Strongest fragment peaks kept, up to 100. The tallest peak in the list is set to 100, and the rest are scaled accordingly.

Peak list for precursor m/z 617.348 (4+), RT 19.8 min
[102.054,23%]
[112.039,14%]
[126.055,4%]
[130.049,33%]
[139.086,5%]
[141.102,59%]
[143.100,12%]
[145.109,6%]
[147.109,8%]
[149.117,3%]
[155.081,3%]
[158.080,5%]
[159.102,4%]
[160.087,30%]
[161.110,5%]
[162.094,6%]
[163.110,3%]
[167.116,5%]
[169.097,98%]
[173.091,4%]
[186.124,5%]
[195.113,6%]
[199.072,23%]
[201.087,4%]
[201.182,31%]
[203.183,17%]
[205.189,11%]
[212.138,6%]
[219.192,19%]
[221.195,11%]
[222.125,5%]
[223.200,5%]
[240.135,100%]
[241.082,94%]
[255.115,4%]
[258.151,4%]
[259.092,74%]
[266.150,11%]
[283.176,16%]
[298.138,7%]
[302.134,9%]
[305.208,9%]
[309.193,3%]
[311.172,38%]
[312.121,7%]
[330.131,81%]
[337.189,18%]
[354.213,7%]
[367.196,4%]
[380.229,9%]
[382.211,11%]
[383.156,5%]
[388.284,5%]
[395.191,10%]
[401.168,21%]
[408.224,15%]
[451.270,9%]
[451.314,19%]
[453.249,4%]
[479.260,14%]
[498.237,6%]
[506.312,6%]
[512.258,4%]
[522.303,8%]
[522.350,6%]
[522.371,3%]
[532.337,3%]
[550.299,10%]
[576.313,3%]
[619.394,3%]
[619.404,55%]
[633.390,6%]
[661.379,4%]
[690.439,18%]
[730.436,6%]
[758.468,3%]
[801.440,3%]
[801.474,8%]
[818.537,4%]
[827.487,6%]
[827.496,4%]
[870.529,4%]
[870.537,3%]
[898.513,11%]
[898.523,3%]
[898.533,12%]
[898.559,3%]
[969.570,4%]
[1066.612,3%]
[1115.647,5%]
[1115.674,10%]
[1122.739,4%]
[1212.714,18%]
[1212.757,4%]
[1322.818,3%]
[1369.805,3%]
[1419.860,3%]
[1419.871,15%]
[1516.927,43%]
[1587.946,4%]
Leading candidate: [Acetyl]-SEAAPAAPAAAPPAEK[iTRAQ8plex]APAK[iTRAQ8plex] - 0.99
Molecular formula: C96[13C]14H180N28[15N]2O33
Explained intensity: 54%
Taxon: Mus musculus
Precursor neutral mass: 2465.363 Da
Ions assigned: a1+ 102.054 | b1+ 130.049 | internal-AAP 240.135 | b2-H2O+ 241.082 | b2+ 259.092 | internal-APP 266.150 | internal-PAE 298.138 | a3+ 302.134 | intact tag 305.208 | internal-AAPA 311.172 | b3-H2O+ 312.121 | b3+ 330.131 | b4-H2O+ 383.156 | internal-PPAE 395.191 | b4+ 401.168 | internal-PAAPA 408.224 | y1+ 451.314 | internal-PAAPAA 479.260 | y9+++ 506.312 | y2+ 522.350 | y3+ 619.404 | y14+++ 633.390 | y4+ 690.439 | internal-PAEK[iTRAQ8plex] 730.436 | internal-PAEK[iTRAQ8plex]A 801.474 | internal-PPAEK[iTRAQ8plex] 827.487 | internal-PPAEK[iTRAQ8plex]A 898.523 | y5+ 1122.739 | y7+ 1322.818 | y8+ 1419.871 | y9+ 1516.927 | y10+ 1587.946

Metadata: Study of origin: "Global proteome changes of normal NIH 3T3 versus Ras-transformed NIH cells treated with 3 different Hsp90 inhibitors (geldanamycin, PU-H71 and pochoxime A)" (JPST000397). The biological source of the sample is Mus musculus. Peptides were generated by digestion with trypsin. Spectrometer: TripleTOF 5600.